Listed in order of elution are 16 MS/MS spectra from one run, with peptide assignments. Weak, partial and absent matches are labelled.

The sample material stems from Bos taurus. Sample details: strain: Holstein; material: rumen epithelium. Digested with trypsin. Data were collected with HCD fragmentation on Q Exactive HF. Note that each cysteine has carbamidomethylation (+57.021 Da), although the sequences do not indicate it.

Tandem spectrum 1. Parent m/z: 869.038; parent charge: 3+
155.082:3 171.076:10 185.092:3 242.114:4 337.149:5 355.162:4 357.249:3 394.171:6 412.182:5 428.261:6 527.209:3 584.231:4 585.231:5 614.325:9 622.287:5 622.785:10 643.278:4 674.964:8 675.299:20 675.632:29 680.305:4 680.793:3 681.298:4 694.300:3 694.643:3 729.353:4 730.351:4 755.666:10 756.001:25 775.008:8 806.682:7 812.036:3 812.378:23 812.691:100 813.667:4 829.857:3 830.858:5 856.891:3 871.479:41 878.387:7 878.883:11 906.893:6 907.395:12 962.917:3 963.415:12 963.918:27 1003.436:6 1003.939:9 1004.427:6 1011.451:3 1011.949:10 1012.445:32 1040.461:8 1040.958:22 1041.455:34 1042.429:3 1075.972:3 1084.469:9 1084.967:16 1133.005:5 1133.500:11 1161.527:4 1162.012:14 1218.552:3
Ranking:
* GDP[Oxidation]GPSGPP[Oxidation]GPP[Oxidation]GEDGERGDDGEVGPR - very weak
Neutral mass: 2604.092 Da
Annotated peaks: {"614.325": "y6", "428.261": "y4", "622.287": "y12++", "584.231": "b7", "729.353": "y7", "962.917": "y19++", "1011.451": "y20++", "527.209": "b6"}

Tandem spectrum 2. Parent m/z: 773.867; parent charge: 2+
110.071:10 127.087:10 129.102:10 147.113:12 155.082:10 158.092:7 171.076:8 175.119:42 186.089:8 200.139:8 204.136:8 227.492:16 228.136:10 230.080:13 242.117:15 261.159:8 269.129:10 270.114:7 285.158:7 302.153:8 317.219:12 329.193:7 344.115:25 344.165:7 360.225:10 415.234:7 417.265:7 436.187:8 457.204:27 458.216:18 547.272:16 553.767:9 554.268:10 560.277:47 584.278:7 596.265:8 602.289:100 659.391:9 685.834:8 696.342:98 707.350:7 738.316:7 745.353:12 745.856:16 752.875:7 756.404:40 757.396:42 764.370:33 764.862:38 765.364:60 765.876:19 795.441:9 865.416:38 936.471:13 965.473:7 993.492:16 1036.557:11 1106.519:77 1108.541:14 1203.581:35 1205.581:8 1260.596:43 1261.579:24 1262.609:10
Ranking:
* GTQGPP[Oxidation]GATGFP[Oxidation]GSAGR - moderate
Neutral mass: 1545.719 Da
Annotated peaks: {"602.289": "y13++", "1106.519": "y12", "765.364": "precursor-NH3++", "560.277": "y6", "1260.596": "y14", "175.119": "y1", "764.862": "precursor-H2O++", "865.416": "y9", "1203.581": "y13", "764.370": "y8", "993.492": "y11", "745.856": "y16++ 13C", "936.471": "y10", "745.353": "y16++", "155.082": "int. GP", "127.087": "int. GP-CO", "269.129": "b3-H2O", "554.268": "y12++ 13C", "553.767": "y12++", "685.834": "y15-H2O++", "186.089": "int. QG", "171.076": "int. P[Oxidation]G", "707.350": "y7", "158.092": "y1-NH3", "270.114": "b3-NH3"}

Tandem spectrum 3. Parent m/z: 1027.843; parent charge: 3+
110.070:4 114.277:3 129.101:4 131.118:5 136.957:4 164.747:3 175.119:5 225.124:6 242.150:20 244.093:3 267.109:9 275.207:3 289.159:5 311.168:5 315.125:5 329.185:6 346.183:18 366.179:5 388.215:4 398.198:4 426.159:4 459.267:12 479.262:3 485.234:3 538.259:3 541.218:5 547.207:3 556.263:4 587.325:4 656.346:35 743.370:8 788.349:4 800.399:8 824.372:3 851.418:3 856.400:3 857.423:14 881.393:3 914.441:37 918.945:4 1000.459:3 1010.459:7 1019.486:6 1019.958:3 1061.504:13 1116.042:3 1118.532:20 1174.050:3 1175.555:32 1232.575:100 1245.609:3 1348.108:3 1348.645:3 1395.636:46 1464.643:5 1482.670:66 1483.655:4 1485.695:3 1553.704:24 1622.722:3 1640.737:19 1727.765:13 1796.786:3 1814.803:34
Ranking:
* HEVLKEN[Deamidated]GVTHPIDYHTTDYVDEIKK - weak
Neutral mass: 3080.507 Da
Annotated peaks: {"1395.636": "b24-NH3++", "267.109": "b2", "366.179": "b3", "129.101": "y1-H2O", "918.945": "y15++", "110.070": "imm(H)", "851.418": "b7", "479.262": "b4", "1116.042": "y19++", "275.207": "y2", "1245.609": "b11"}

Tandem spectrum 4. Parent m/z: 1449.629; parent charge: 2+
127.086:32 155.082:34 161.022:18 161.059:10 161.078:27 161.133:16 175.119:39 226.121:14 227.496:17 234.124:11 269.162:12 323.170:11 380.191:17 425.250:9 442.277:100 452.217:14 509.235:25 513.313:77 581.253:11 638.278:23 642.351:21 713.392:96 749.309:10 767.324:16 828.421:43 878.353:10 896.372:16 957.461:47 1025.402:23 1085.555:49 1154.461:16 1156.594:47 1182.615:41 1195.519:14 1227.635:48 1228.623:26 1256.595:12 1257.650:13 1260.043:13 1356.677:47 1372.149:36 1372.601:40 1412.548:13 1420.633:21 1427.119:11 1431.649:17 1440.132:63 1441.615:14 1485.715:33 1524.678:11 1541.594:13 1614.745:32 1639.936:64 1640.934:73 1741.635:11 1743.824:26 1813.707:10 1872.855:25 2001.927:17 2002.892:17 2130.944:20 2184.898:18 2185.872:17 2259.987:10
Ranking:
* GPPQEEEEEEEEEEAAKEDAEAPGLR picked at isotope +1 - very strong
Molecular formula: C118H181N31O54
Calculated mass: 2896.2370 Da
Bonds covered: 22 of 25
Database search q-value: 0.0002
Protein match: Hepatoma-derived growth factor (HDGF, Q9XSK7)
Organism: Bos taurus
Neutral mass: 2897.243 Da (M+1 peak)
Annotated peaks: {"442.277": "y4", "713.392": "y7", "513.313": "y5", "1440.132": "precursor-H2O++", "1085.555": "y10", "1227.635": "y12", "1156.594": "y11", "957.461": "y9", "1356.677": "y13", "828.421": "y8", "175.119": "y1", "155.082": "b2", "1485.715": "y14", "127.086": "a2", "1614.745": "y15", "1743.824": "y16", "1872.855": "y17", "509.235": "b5", "638.278": "b6", "1025.402": "b9", "1420.633": "y25++", "642.351": "y6", "2130.944": "y19", "2184.898": "b19", "380.191": "b4", "2001.927": "y18", "1154.461": "b10", "767.324": "b7", "896.372": "b8", "452.217": "int. PPQE", "226.121": "int. PQ", "1412.548": "b12", "1541.594": "b13", "234.124": "b3-H2O", "1741.635": "b15", "323.170": "int. PPQ", "581.253": "int. PPQEE", "2259.987": "y20", "878.353": "b8-H2O", "749.309": "b7-H2O", "425.250": "y4-NH3"}

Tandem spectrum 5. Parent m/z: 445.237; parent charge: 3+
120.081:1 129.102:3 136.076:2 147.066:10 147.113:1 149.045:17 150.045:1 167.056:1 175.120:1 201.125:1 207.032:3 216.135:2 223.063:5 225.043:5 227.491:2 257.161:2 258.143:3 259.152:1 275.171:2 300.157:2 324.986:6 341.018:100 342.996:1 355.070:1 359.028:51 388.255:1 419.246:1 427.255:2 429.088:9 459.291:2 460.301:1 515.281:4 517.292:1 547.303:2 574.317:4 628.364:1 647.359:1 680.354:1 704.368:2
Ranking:
* SASLASIDAELQK picked at isotope +1 - moderate
Neutral mass: 1332.689 Da (M+1 peak)
Annotated peaks: {"129.102": "y1-H2O", "258.143": "y2-NH3", "275.171": "y2", "257.161": "y2-H2O", "147.113": "y1", "388.255": "y3", "259.152": "y4++", "517.292": "y4"}

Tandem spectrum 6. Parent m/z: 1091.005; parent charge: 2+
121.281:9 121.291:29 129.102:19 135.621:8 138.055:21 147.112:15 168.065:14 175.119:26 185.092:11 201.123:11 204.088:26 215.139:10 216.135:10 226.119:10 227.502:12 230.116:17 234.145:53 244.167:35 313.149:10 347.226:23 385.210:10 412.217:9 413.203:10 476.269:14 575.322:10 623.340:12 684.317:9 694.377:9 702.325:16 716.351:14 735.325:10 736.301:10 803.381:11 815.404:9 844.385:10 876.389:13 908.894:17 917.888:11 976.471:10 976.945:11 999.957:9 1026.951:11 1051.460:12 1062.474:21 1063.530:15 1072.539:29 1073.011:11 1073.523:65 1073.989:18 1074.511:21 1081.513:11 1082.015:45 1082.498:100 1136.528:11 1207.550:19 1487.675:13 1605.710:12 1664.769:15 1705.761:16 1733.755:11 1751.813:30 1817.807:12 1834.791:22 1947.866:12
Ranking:
* QTTVSNSQQAYQEAFEISK, carrying a sodium ion in place of a proton (+21.982 Da) at an undetermined site - strong
Protein match: 14-3-3 protein beta/alpha (YWHAB, P68250)
Organism: Bos taurus
Neutral mass: 2179.995 Da
Annotated peaks: {"1082.498": "precursor-NH3++", "234.145": "y2", "1082.015": "precursor-H2O++", "1751.813": "y15", "347.226": "y3", "1834.791": "b16", "129.102": "y1-H2O", "1207.550": "y10", "230.116": "b2", "1705.761": "b15", "147.112": "y1", "1664.769": "y14", "476.269": "y4", "876.389": "y15++", "1947.866": "b17", "623.340": "y5", "201.123": "int. TV", "1136.528": "y9", "1733.755": "y15-H2O", "313.149": "b3-H2O", "216.135": "y2-H2O", "976.471": "y17++", "413.203": "b4-NH3", "694.377": "y6", "412.217": "b4-H2O"}

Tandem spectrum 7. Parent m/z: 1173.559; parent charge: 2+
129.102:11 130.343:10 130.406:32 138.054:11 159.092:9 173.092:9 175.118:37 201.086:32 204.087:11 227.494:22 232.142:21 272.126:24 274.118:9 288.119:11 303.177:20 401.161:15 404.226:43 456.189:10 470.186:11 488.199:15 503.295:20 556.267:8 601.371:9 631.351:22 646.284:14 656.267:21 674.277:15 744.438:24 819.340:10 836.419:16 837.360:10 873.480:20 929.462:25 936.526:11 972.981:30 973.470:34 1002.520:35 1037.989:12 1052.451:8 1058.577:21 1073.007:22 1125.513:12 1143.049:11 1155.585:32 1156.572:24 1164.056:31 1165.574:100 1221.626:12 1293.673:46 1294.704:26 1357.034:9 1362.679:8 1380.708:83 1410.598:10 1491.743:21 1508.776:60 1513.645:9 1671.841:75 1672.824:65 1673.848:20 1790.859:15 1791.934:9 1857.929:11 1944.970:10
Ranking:
* AEAESWYQSKYEELQVTAGR picked at isotope +1 - very strong
Molecular formula: C103H153N27O36
Calculated mass: 2344.0972 Da
Bonds covered: 18 of 19
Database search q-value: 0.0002
Neutral mass: 2345.103 Da (M+1 peak)
Annotated peaks: {"1165.574": "y10", "1380.708": "y12", "1671.841": "y14", "1508.776": "y13", "1293.673": "y11", "404.226": "y4", "175.118": "y1", "1002.520": "y9", "201.086": "b2", "1164.056": "precursor-H2O++", "972.981": "y16++", "929.462": "y15++", "272.126": "b3", "744.438": "y7", "1073.007": "y18++", "631.351": "y6", "1491.743": "y13-NH3", "656.267": "b6-H2O", "232.142": "y2", "503.295": "y5", "303.177": "y3", "873.480": "y8", "836.419": "y14++", "488.199": "b5", "401.161": "b4", "674.277": "b6", "646.284": "a6", "1857.929": "y15", "470.186": "b5-H2O", "288.119": "int. AES", "819.340": "b7-H2O", "1944.970": "y16", "159.092": "imm(W)", "173.092": "a2", "274.118": "int. SW", "1052.451": "b9", "1362.679": "y12-H2O"}

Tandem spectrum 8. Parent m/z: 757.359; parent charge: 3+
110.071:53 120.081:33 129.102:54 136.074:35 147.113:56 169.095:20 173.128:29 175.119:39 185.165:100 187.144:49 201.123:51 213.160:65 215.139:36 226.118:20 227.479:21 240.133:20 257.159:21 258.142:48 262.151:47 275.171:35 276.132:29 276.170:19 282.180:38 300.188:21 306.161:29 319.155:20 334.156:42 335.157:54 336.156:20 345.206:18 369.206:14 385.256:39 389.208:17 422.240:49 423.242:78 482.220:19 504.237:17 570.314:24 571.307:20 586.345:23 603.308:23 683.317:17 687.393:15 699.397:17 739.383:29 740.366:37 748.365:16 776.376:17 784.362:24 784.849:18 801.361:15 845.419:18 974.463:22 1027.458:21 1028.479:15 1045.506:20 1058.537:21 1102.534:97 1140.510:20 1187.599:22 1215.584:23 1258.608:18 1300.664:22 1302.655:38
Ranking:
* IVYYYHDADGQFHLIDGDK picked at isotope +1 - moderate
Neutral mass: 2269.055 Da (M+1 peak)
Annotated peaks: {"185.165": "a2", "213.160": "b2", "147.113": "y1", "129.102": "y1-H2O", "110.071": "imm(H)", "136.074": "imm(Y)", "120.081": "imm(F)", "784.362": "y14++", "1140.510": "b9", "504.237": "b8-H2O++"}

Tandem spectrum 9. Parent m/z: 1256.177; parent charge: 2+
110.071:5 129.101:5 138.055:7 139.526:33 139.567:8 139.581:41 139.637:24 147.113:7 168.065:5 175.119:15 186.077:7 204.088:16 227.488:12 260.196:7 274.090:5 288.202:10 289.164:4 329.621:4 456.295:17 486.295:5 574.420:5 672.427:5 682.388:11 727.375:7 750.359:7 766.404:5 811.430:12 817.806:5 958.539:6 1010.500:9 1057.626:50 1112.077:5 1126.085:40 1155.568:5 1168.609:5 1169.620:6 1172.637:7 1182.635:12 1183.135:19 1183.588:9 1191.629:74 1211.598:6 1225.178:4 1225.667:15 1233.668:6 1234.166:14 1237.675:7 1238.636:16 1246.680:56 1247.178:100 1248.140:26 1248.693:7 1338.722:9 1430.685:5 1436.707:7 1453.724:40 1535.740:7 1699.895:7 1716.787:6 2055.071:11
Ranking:
* IVSRPEELREEDVGTGAGLLEIK picked at isotope +1 - strong
Molecular formula: C108H184N30O38
Calculated mass: 2509.3388 Da
Bonds covered: 9 of 22
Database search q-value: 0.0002
Protein match: T-complex protein 1 subunit gamma (CCT3, Q3T0K2)
Organism: Bos taurus
Neutral mass: 2510.339 Da (M+1 peak)
Annotated peaks: {"1247.178": "precursor-NH3++", "1191.629": "b10-H2O", "1246.680": "precursor-H2O++", "1057.626": "y11", "1126.085": "b21++", "1453.724": "b12", "1183.135": "b22++ 13C", "456.295": "b4", "811.430": "b7", "1182.635": "b22++", "682.388": "b6", "2055.071": "y19", "1338.722": "b11", "1436.707": "b12-NH3", "1535.740": "b13-NH3", "1699.895": "y16", "727.375": "b12++", "147.113": "y1", "260.196": "y2", "1172.637": "y12", "958.539": "y10", "129.101": "y1-H2O", "672.427": "y6"}

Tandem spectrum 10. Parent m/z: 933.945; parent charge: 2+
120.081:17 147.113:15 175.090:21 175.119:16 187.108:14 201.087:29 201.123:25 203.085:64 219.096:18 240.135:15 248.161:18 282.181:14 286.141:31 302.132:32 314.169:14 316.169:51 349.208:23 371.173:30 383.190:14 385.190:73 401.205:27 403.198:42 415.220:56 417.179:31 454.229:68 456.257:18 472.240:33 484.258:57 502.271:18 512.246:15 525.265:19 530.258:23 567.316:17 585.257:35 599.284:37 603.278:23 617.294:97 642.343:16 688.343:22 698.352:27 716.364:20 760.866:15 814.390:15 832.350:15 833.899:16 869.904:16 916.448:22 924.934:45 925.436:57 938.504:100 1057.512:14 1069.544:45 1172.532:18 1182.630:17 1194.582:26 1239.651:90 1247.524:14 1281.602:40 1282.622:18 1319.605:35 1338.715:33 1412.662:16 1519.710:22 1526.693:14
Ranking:
* EAFSLFDKDGDGTITTK, carrying a sodium ion in place of a proton (+21.982 Da) at an undetermined site - strong
Neutral mass: 1865.875 Da
Annotated peaks: {"925.436": "precursor-H2O++ 13C", "924.934": "precursor-H2O++", "1319.605": "y12", "417.179": "b4-H2O", "201.087": "b2", "349.208": "y3", "530.258": "b5-H2O", "1519.710": "y14", "1172.532": "y11", "248.161": "y2", "120.081": "imm(F)", "833.899": "y15++", "147.113": "y1", "814.390": "y8", "1057.512": "y10", "1247.524": "b11"}

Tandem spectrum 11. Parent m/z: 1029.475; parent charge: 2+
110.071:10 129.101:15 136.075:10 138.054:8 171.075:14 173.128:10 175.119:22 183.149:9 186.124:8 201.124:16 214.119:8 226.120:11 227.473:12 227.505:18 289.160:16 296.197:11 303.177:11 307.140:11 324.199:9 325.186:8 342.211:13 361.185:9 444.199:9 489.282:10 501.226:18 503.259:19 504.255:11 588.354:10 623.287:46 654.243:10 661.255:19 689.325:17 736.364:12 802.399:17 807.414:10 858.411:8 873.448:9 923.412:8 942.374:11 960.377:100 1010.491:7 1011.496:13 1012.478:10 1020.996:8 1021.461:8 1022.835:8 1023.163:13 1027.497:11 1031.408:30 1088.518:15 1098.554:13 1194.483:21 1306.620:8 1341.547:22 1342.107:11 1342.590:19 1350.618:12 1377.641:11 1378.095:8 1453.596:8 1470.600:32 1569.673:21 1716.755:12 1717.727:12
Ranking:
* KNVFVEFYAP[Oxidation]WCGHCK - moderate
Neutral mass: 2056.935 Da
Annotated peaks: {"960.377": "y7", "1470.600": "y11", "1031.408": "y8", "1341.547": "y10", "1194.483": "y9", "1569.673": "y12", "661.255": "y5", "501.226": "y4", "129.101": "y1-H2O", "342.211": "b3", "1098.554": "b9", "1716.755": "y13", "307.140": "y2", "226.120": "b2-NH3", "654.243": "int. P[Oxidation]WCGH", "136.075": "imm(Y)", "588.354": "b5", "110.071": "imm(H)", "489.282": "b4", "324.199": "b3-H2O", "444.199": "y3", "361.185": "int. NVF", "325.186": "b3-NH3", "186.124": "int. NV-CO", "214.119": "int. NV", "1010.491": "b8-NH3"}

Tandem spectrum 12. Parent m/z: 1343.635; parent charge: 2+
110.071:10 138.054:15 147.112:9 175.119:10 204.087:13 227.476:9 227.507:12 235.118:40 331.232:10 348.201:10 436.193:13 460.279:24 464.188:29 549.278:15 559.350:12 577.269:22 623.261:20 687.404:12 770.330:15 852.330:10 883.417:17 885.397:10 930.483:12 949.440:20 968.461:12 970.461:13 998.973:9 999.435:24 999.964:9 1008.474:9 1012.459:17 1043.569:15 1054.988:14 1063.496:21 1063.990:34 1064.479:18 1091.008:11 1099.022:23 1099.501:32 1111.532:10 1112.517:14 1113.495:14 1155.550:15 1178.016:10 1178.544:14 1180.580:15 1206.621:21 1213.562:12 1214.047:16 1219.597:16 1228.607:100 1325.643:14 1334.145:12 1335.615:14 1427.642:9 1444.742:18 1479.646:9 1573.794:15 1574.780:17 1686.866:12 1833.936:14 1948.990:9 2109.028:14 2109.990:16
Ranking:
* NDPHLCDFIETHYLNEQVEAIK picked at isotope +1 - very strong
Molecular formula: C118H177N31O39S
Calculated mass: 2684.2541 Da
Bonds covered: 17 of 21
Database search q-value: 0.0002
Neutral mass: 2685.255 Da (M+1 peak)
Annotated peaks: {"1228.607": "y20++", "235.118": "int. PH", "464.188": "b4", "460.279": "y4", "577.269": "b5", "1206.621": "y10", "623.261": "int. PHLCD", "1444.742": "y12", "1219.597": "y20-H2O++", "770.330": "int. PHLCDF", "1573.794": "y13", "549.278": "a5", "1043.569": "y9", "1113.495": "b18++", "2109.028": "y17", "1833.936": "y15", "1054.988": "y17++", "436.193": "a4", "930.483": "y8", "1213.562": "b20++", "559.350": "y5", "687.404": "y6", "1334.145": "precursor-H2O++", "1686.866": "y14", "852.330": "b7", "331.232": "y3", "348.201": "int. PHL", "1178.016": "b19++", "1111.532": "y18++", "110.071": "imm(H)", "1479.646": "b12", "147.112": "y1", "1948.990": "y16"}

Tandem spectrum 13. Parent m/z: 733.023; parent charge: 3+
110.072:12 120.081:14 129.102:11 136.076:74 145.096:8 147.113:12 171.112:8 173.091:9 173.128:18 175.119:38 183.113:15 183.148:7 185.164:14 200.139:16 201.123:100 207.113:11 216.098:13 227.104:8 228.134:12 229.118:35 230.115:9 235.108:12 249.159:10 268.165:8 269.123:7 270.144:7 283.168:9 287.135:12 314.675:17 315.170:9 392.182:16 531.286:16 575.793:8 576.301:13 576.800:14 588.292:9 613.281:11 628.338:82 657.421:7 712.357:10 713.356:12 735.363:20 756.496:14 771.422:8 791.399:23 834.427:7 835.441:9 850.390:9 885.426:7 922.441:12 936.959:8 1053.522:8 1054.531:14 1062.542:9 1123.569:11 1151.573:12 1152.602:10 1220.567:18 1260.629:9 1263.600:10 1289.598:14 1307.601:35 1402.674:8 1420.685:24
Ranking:
* DLYANTVLSGGTT[Dehydrated]MYPGIADR - weak
* DLYANTVLSGGT[Dehydrated]TMYPGIADR - weak
These differ only in where the modification sits.
Neutral mass: 2196.047 Da
Annotated peaks, assuming the first: {"201.123": "a2", "628.338": "y6", "136.076": "imm(Y)", "175.119": "y1", "1307.601": "y13", "229.118": "b2", "1420.685": "y14", "791.399": "y7", "1220.567": "y12", "314.675": "y6++", "392.182": "b3", "531.286": "y5", "1289.598": "y13-H2O", "216.098": "int. NT", "287.135": "int. ANT", "922.441": "y8", "235.108": "int. YA", "207.113": "int. YA-CO", "1402.674": "y14-H2O", "171.112": "int. GI", "268.165": "int. PGI", "269.123": "int. ANT-H2O"}

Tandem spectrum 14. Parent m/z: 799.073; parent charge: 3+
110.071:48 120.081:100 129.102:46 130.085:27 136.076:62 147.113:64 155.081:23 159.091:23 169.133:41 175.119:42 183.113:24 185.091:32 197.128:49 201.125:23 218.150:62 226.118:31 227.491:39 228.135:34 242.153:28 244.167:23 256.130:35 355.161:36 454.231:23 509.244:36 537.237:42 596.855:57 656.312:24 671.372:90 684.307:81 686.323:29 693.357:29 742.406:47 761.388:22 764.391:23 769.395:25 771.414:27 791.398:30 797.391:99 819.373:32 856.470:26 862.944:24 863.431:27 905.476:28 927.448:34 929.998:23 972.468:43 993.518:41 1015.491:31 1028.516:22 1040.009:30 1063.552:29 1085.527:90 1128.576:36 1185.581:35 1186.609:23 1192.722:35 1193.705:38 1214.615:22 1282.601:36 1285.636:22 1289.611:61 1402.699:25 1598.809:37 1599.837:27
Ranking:
* LNDGHFIPVLGFGTYAPQEVAK with a sodium ion in place of a proton (+21.982 Da); the site is not settled - strong
Neutral mass: 2394.197 Da
Annotated peaks: {"120.081": "imm(F)", "797.391": "b7", "1085.527": "y10", "684.307": "b6", "147.113": "y1", "218.150": "y2", "136.076": "imm(Y)", "1289.611": "y12", "197.128": "int. PV", "110.071": "imm(H)", "129.102": "y1-H2O", "537.237": "b5", "993.518": "b9", "169.133": "int. PV-CO", "1598.809": "y15", "509.244": "a5", "927.448": "y8", "228.135": "b2", "226.118": "int. PQ", "791.398": "y15-NH3++", "1040.009": "b19++", "693.357": "y6", "130.085": "y1-NH3", "856.470": "y16++", "1402.699": "y13", "769.395": "a7", "656.312": "a6", "201.125": "y2-NH3", "764.391": "y7", "929.998": "y17++", "1028.516": "y9"}

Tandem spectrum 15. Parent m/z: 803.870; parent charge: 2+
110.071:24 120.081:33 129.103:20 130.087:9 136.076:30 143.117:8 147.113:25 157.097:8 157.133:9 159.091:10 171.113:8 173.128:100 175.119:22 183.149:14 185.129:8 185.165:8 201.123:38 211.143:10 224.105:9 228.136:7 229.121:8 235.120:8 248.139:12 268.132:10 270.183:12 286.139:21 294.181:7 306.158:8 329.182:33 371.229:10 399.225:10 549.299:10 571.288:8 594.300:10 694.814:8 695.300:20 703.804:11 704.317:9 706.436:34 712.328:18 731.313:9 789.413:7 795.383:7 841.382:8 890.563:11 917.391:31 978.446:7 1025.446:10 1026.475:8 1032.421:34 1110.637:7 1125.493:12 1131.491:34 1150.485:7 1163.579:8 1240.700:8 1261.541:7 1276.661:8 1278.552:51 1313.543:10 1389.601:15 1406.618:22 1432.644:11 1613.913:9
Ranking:
* SIQFVDWCPTGFK and a sodium ion in place of a proton (+21.982 Da), position not fixed by the fragments - strong
Neutral mass: 1605.725 Da
Annotated peaks: {"173.128": "a2", "1278.552": "y10", "201.123": "b2", "1131.491": "y9", "1032.421": "y8", "120.081": "imm(F)", "329.182": "b3", "147.113": "y1", "1406.618": "y11", "695.300": "b6-NH3", "129.103": "y1-H2O", "712.328": "b6", "1389.601": "y11-NH3", "159.091": "imm(W)", "549.299": "y5", "130.087": "y1-NH3", "294.181": "y2", "1261.541": "y10-NH3"}

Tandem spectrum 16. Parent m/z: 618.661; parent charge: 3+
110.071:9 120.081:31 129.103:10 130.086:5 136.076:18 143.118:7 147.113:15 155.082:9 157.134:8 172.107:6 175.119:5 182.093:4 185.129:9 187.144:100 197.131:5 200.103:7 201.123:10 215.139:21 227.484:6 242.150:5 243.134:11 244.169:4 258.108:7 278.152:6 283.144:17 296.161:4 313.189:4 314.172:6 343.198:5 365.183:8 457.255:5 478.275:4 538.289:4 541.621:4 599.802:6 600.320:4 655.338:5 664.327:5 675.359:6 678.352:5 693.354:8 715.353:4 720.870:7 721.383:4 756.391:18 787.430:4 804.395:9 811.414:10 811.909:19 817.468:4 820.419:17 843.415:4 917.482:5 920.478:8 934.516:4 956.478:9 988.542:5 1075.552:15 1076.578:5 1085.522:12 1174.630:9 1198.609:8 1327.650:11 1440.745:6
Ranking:
* TLQALEIELQSQLSMK with a sodium ion in place of a proton (+21.982 Da) (unlocalised) - strong
Neutral mass: 1852.961 Da
Annotated peaks: {"187.144": "a2", "215.139": "b2", "811.909": "y14-NH3++", "756.391": "y13++", "820.419": "y14++", "147.113": "y1", "1085.522": "y9", "1327.650": "y11", "243.134": "int. LE", "129.103": "y1-H2O", "811.414": "y14-H2O++", "201.123": "int. LS", "185.129": "int. AL", "804.395": "y7-NH3", "1198.609": "y10", "920.478": "b8", "365.183": "y3", "693.354": "y6", "157.134": "int. AL-CO", "200.103": "int. QA", "720.870": "y12++", "172.107": "int. QA-CO", "1440.745": "y12", "278.152": "y2", "599.802": "y10++", "675.359": "y6-H2O", "314.172": "int. ALE", "242.150": "int. LQ", "664.327": "y11++", "917.482": "y8-NH3", "130.086": "y1-NH3", "197.131": "b2-H2O", "343.198": "b3", "934.516": "y8", "313.189": "int. LQA", "296.161": "int. ALE-H2O", "478.275": "y4"}